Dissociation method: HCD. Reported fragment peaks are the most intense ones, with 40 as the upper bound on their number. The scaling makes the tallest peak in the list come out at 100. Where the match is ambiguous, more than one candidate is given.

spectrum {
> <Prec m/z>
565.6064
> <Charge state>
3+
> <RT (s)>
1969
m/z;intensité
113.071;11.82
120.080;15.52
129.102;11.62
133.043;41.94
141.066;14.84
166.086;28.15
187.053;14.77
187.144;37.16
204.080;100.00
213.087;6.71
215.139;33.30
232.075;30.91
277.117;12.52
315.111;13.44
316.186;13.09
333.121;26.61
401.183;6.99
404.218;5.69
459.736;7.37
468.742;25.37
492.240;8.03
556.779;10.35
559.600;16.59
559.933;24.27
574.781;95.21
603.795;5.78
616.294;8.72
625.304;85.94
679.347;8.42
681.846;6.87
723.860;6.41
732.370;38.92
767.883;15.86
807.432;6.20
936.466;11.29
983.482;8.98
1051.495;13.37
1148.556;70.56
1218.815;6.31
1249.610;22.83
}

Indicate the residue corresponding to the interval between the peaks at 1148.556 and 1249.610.
The distance between the peaks is 101.054, which fits the residue mass of threonine (T), 101.048.

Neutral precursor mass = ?
The value is 1693.797 Da, the product of (m/z − 1.00728) and 3.

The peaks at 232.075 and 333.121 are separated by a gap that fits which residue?
The spacing comes out at 101.046. That corresponds to threonine (T), residue mass 101.048.

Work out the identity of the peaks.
[(120.080, "imm(F)"), (133.043, "a1"), (166.086, "y1"), (187.144, "int. TI-CO"), (204.080, "a2"), (213.087, "int. PD"), (215.139, "int. TI"), (232.075, "b2"), (277.117, "y2-H2O"), (315.111, "b3-H2O"), (316.186, "int. TIT"), (333.121, "b3"), (404.218, "y6++"), (459.736, "y7-H2O++"), (468.742, "y7++"), (559.600, "precursor-H2O+++"), (559.933, "precursor-NH3+++"), (574.781, "y9++"), (616.294, "y10-H2O++"), (625.304, "y10++"), (681.846, "y11++"), (723.860, "y12-NH3++"), (732.370, "y12++"), (767.883, "y13++"), (807.432, "y6"), (936.466, "y7"), (1051.495, "y8"), (1148.556, "y9"), (1249.610, "y10")]

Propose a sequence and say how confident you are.
C[Carbamidomethyl]ATITPDEKRVEEF (confidence 0.99)

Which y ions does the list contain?
y1, y6, y7, y8, y9, y10, y11, y12 and y13.

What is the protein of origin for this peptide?
Isocitrate dehydrogenase [NADP] cytoplasmic (IDH1, O75874), residues 73 to 86.

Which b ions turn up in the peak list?
b2 and b3.